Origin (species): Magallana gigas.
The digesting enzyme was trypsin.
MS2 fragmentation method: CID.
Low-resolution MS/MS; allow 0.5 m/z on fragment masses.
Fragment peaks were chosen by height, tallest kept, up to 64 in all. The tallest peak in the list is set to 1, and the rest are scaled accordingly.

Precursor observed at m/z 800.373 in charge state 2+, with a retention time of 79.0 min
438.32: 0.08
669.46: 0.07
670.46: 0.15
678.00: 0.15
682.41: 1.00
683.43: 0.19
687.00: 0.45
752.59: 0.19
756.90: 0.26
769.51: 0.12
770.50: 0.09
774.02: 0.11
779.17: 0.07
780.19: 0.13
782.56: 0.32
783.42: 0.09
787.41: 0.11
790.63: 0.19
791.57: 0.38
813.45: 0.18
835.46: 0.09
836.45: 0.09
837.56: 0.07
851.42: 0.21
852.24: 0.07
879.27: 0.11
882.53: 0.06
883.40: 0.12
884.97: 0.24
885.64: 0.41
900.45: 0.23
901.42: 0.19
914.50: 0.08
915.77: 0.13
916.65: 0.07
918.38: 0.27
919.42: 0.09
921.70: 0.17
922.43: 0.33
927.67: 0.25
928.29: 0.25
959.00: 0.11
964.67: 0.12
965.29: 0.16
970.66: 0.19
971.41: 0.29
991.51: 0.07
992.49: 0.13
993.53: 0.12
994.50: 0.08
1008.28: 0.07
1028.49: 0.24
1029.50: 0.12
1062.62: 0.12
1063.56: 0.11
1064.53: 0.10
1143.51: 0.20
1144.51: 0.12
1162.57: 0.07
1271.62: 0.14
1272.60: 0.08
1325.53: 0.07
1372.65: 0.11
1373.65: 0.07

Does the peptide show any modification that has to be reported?
No modification to report.

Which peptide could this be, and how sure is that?
NLTQDGGTMPFYQK
Confidence: 90%

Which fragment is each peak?
- y_3, 438.32
- y_5, 682.41
- y_6, 813.45
- y_7, 914.50
- y_8, 971.41
- y_9, 1028.49
- y_10, 1143.51
- y_11, 1271.62
- y_12, 1372.65
- y_12++, 687.00
- b_8, 787.41
- b_9, 918.38
- b_11, 1162.57
- b_12, 1325.53
- b_9-H2O, 900.45
- parent-H2O++, 791.57
- y_5 iso1, 683.43
- b_9 iso1, 919.42
- y_9 iso1, 1029.50
- y_11 iso1, 1272.60
- y_12 iso1, 1373.65

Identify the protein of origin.
Mitochondrial dicarboxylate carrier (CGI_10008284, K1R222), residues 89 to 102 (not unique: other genes encoding it, 2).